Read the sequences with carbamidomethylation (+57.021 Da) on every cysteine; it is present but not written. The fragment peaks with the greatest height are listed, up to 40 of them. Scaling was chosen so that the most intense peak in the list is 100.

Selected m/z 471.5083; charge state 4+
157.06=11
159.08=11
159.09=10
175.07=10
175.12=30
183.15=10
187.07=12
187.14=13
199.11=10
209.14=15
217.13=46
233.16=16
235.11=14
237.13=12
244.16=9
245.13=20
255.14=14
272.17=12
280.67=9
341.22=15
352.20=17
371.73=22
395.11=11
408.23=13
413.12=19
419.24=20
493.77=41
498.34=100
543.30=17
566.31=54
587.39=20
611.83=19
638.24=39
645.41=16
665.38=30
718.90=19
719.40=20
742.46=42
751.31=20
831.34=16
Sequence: not identified

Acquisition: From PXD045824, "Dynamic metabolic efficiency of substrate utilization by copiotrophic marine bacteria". Species listed for the study: Alteromonas macleodii and Ruegeria pomeroyi DSS-3. Sample details: strain: DSS-3; material: cells; medium: acetate. Cleavage enzyme: trypsin. Instrument used: Orbitrap Fusion.